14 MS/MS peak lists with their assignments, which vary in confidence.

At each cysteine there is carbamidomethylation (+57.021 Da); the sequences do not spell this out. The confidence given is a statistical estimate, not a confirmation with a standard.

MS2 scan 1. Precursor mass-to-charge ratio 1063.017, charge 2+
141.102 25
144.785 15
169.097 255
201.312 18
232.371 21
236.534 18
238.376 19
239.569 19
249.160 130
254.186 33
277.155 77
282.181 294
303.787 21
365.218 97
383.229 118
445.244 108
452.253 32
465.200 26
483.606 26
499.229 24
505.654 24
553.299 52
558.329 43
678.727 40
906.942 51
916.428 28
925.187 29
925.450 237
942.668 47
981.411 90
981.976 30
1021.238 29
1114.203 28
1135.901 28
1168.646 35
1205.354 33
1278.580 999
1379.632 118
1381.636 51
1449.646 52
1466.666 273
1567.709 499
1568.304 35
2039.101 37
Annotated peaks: 981.41 [y9], 1278.58 [y12], 1379.63 [y13], 1466.67 [y14], 1567.71 [y15], 277.16 [b2], 445.24 [b4], 558.33 [b5], 1449.65 [y14-NH3], 916.43 [y18-NH3++], 249.16 [a2], 141.10 [internal PA-CO], 169.10 [internal PA], 282.18 [internal LPA], 383.23 [internal PAIT]
Proposed sequence: YLPAITSTPTVNENDSSTSK
How sure: 0.90
Other contenders: nothing close

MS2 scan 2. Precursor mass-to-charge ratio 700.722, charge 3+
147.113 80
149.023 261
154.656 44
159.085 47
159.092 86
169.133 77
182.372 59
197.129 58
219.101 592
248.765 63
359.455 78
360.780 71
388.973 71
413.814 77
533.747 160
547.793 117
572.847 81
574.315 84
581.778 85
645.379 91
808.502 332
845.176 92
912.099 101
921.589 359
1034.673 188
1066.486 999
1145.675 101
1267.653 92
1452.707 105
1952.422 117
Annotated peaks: 147.11 [y1], 1066.49 [y9], 533.75 [y9++], 808.50 [b7], 921.59 [b8], 1034.67 [b9], 581.78 [y10-NH3++], 169.13 [internal PV-CO], 197.13 [internal PV]
Proposed sequence: RPILQSLLLPVMDQDYAK
How sure: 0.60
Other contenders: nothing close

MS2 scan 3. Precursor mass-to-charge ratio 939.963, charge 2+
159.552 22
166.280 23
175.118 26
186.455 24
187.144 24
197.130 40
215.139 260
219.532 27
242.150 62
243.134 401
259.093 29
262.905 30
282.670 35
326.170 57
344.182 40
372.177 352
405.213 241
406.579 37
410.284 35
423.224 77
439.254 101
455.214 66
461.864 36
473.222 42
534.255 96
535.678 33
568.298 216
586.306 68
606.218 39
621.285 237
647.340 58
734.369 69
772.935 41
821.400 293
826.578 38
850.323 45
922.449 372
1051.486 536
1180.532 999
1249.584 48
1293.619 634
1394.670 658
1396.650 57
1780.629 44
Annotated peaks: 175.12 [y1], 534.26 [y4], 621.29 [y5], 734.37 [y6], 821.40 [y7], 922.45 [y8], 1051.49 [y9], 1180.53 [y10], 1293.62 [y11], 1394.67 [y12], 243.13 [b2], 372.18 [b3], 586.31 [b5], 568.30 [b5-H2O], 215.14 [a2], 344.18 [a3], 259.09 [internal EE], 473.22 [internal EELT]
Proposed sequence: LEELTLEETSISTEER
How sure: 0.99
Other contenders: nothing close

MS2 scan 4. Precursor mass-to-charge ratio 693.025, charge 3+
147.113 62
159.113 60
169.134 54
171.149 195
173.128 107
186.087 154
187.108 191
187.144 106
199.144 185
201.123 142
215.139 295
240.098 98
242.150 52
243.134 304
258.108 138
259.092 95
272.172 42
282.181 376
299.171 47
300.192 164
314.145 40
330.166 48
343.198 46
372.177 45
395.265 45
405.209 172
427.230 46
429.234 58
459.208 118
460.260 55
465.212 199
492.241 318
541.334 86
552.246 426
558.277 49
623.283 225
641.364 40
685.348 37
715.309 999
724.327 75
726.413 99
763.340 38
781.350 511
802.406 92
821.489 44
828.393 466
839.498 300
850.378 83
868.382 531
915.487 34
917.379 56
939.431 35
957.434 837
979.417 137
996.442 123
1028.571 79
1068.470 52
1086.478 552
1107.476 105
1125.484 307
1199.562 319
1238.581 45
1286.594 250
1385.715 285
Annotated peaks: 147.11 [y1], 405.21 [y5], 492.24 [y6], 623.28 [y7], 724.33 [y8], 781.35 [y9], 868.38 [y10], 996.44 [y11], 1125.48 [y12], 199.14 [b2], 300.19 [b3], 541.33 [b5], 726.41 [b7], 839.50 [b8], 763.34 [y9-H2O], 850.38 [y10-H2O], 979.42 [y11-NH3], 1107.48 [y12-H2O], 282.18 [b3-H2O], 395.27 [b4-H2O], 821.49 [b8-H2O], 171.15 [a2], 299.17 [internal LQG], 314.15 [internal QGQ], 343.20 [internal TLQ], 427.23 [internal LQGQ]
Proposed sequence: VVTLQGQIIEQSGTMSGGGSK
How sure: 0.99
Other contenders: nothing close

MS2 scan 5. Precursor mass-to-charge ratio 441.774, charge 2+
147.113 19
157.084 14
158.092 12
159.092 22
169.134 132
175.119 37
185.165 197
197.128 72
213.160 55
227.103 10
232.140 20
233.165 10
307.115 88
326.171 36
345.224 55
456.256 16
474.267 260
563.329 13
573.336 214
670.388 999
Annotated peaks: 175.12 [y1], 232.14 [y2], 345.22 [y3], 474.27 [y4], 573.34 [y5], 670.39 [y6], 213.16 [b2], 158.09 [y1-NH3], 456.26 [y4-H2O], 185.17 [a2], 169.13 [internal PV-CO], 197.13 [internal PV], 326.17 [internal PVE]
Proposed sequence: VLPVELGR
How sure: 0.99
Other contenders: nothing close

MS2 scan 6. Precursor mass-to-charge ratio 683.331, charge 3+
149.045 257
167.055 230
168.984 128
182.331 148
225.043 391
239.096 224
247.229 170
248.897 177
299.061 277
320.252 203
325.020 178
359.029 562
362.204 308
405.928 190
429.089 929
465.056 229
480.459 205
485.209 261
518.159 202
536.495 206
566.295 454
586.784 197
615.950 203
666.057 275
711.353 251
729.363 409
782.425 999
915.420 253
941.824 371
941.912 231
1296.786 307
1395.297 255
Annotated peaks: 362.20 [y3], 566.30 [y5], 915.42 [y8], 729.36 [b6], 485.21 [b4-NH3], 711.35 [b6-H2O]
Proposed sequence: QEMLVQYLQDAYGFSQK
How sure: 0.90
Other contenders: nothing close

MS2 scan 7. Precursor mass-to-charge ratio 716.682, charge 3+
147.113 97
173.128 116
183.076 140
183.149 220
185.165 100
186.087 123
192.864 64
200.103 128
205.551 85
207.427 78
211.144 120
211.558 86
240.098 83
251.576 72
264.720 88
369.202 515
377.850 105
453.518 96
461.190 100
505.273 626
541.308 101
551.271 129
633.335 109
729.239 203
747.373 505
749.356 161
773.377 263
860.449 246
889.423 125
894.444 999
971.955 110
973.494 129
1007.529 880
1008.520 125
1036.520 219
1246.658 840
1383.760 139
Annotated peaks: 505.27 [y5], 633.34 [y6], 747.37 [y7], 894.44 [y8], 1007.53 [y9], 200.10 [b2], 183.08 [b2-NH3], 186.09 [internal NA]
Proposed sequence: AQENADPTTNVLFNQGATTR
How sure: 0.90
Other contenders: nothing close

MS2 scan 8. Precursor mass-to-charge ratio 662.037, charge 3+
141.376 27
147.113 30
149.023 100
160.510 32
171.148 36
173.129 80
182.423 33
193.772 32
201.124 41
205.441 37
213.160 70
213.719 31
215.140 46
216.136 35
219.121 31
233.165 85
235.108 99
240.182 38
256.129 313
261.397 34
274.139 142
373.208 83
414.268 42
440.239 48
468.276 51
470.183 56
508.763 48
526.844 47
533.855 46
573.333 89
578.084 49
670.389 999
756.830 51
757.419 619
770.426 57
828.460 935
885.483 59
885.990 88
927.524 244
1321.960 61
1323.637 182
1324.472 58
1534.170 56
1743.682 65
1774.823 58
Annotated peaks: 573.33 [y5], 670.39 [y6], 757.42 [y7], 828.46 [y8], 927.52 [y9], 274.14 [b3], 373.21 [b4], 256.13 [b3-H2O], 173.13 [internal LS-CO], 201.12 [internal LS], 213.16 [internal VI], 215.14 [internal TL]
Proposed sequence: SSVVIEELSLVASPTLSPR
How sure: 0.90
Other contenders: nothing close

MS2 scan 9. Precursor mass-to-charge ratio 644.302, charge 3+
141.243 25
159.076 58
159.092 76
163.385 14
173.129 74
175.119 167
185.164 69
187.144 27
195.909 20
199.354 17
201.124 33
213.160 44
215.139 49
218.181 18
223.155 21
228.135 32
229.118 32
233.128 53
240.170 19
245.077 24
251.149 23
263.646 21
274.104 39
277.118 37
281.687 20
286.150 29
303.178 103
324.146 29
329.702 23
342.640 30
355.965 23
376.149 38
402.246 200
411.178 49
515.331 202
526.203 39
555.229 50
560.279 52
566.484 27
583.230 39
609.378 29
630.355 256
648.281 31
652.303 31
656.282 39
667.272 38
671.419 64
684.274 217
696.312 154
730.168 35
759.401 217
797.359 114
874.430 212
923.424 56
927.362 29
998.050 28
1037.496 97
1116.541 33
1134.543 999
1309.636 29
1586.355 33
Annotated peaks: 175.12 [y1], 303.18 [y2], 402.25 [y3], 515.33 [y4], 630.36 [y5], 759.40 [y6], 874.43 [y7], 1037.50 [y8], 1134.54 [y9], 159.08 [b2], 274.10 [b3], 684.27 [b6], 342.64 [b6++], 797.36 [b7], 286.15 [y2-NH3], 1116.54 [y9-H2O], 656.28 [a6], 185.16 [internal LV-CO], 201.12 [internal DL-CO], 213.16 [internal LV], 223.16 [internal HI-CO], 228.14 [internal VQ], 229.12 [internal DL], 245.08 [internal DE], 251.15 [internal HI], 324.15 [internal WH], 376.15 [internal PYD], 411.18 [internal SWH], 526.20 [internal DSWH], 159.09 [imm W]
Proposed sequence: TGDSWHIPYDEDLVQR
How sure: 0.99
Other contenders: nothing close

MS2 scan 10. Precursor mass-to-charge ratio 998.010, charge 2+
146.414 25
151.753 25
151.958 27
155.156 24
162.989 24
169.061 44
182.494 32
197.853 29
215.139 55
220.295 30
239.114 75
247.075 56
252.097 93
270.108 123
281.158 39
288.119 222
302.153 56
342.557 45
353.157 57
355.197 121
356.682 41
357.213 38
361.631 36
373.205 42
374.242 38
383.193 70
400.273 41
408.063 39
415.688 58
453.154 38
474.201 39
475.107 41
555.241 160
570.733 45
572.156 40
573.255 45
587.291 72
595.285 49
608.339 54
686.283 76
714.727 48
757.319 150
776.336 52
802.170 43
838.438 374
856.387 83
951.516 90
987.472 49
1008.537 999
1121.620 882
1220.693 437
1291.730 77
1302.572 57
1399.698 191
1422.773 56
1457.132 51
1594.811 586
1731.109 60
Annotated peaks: 374.24 [y3], 608.34 [y5], 838.44 [y7], 951.52 [y8], 1008.54 [y9], 1121.62 [y10], 1220.69 [y11], 1291.73 [y12], 1422.77 [y13], 1594.81 [y15], 288.12 [b3], 573.26 [b6], 987.47 [b10], 357.21 [y3-NH3], 169.06 [b2-H2O], 270.11 [b3-H2O], 383.19 [b4-H2O], 555.24 [b6-H2O], 686.28 [b7-H2O], 757.32 [b8-H2O], 856.39 [b9-H2O], 215.14 [internal TI], 247.08 [internal DM], 302.15 [internal MAV]
Proposed sequence: EGTIGDMAVLGITESFQVK
How sure: 0.99
Other contenders: nothing close

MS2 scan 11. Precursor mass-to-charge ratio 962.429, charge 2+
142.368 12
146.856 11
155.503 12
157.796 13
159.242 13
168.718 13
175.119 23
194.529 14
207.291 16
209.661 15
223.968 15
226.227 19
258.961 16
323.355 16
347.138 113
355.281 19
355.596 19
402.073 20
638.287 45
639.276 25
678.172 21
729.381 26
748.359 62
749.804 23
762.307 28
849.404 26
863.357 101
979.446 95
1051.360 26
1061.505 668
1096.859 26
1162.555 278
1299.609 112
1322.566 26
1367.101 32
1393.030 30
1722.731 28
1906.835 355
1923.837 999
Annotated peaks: 175.12 [y1], 1061.51 [y10], 1162.56 [y11], 1299.61 [y12], 347.14 [b3], 762.31 [b6], 863.36 [b7]
Proposed sequence: SMQMFHTPVTSAMQGDR
How sure: 0.90
Other contenders: nothing close

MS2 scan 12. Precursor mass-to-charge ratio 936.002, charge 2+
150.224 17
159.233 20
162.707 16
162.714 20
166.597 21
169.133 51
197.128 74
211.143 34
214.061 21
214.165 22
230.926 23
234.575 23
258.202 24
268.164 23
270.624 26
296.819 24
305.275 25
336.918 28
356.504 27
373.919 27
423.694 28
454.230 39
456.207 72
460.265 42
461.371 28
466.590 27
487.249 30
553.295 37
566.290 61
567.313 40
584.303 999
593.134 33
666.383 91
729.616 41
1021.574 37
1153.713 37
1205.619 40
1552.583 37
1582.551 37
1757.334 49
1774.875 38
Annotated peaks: 487.25 [y4], 584.30 [y5], 1205.62 [y10], 197.13 [b2], 553.30 [b6], 666.38 [b7], 566.29 [y5-H2O], 169.13 [a2], 211.14 [internal PL], 268.16 [internal PLG], 454.23 [internal PLGGE], 567.31 [internal PLGGEL]
Proposed sequence: VPLGGELPTYFLPPENK
How sure: 0.90
Other contenders: nothing close

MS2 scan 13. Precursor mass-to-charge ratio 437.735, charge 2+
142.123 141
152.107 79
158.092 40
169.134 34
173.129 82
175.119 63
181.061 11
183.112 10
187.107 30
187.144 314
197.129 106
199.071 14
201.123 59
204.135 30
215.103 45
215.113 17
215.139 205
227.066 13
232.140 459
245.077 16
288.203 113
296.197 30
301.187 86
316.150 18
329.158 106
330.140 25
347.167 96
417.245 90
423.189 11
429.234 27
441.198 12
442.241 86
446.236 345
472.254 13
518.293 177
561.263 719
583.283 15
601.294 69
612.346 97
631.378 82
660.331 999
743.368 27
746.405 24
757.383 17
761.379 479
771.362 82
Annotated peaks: 175.12 [y1], 232.14 [y2], 347.17 [y3], 446.24 [y4], 561.26 [y5], 660.33 [y6], 761.38 [y7], 215.14 [b2], 429.23 [b4], 158.09 [y1-NH3], 215.11 [y2-NH3], 329.16 [y3-H2O], 330.14 [y3-NH3], 743.37 [y7-H2O], 197.13 [b2-H2O], 296.20 [b3-H2O], 187.14 [a2], 173.13 [internal TV-CO], 183.11 [internal TV-H2O], 187.11 [internal VD-CO], 201.12 [internal TV], 215.10 [internal VD], 316.15 [internal TVD]
Proposed sequence: LTVDVDGR
How sure: 0.99
Other contenders: nothing close

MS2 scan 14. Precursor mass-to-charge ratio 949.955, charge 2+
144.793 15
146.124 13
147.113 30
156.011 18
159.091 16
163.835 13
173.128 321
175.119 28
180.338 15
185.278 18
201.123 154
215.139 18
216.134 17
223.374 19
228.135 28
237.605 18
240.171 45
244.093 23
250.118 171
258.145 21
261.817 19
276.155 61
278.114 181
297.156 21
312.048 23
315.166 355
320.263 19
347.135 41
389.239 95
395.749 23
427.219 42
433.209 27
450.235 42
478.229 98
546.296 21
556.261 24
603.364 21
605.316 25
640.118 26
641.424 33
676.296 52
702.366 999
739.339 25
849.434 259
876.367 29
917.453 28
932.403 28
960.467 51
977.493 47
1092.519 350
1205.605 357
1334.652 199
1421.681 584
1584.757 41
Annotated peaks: 147.11 [y1], 276.16 [y2], 389.24 [y3], 605.32 [y5], 702.37 [y6], 849.43 [y7], 977.49 [y8], 1092.52 [y9], 1205.61 [y10], 1334.65 [y11], 1421.68 [y12], 201.12 [b2], 315.17 [b3], 478.23 [b4], 258.15 [y2-H2O], 960.47 [y8-NH3], 297.16 [b3-H2O], 676.30 [b6-H2O], 173.13 [a2], 450.24 [a4], 228.14 [internal IN], 244.09 [internal DQ], 250.12 [internal NY-CO], 278.11 [internal NY], 427.22 [internal PSEL], 556.26 [internal PSELE]
Proposed sequence: SINYSELDQFPSELEK
How sure: 0.99
Other contenders: nothing close

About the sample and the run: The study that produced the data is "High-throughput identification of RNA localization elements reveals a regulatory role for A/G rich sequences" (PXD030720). Sample: Mus musculus. The study identifies RNA sequence elements in mouse 3′ UTRs that direct transcripts to neurites, using a massively parallel reporter assay in neuronal cell lines. Proteins binding the identified localization elements were found by pull-down with desthiobiotinylated RNA probes from lysates of differentiated CAD or N2a cells, followed by LC-MS/MS. Proteins were cut into peptides with trypsin. Instrument | Q Exactive HF. Multiply charged fragments may be listed at their singly charged m/z, since the data were charge-deconvoluted.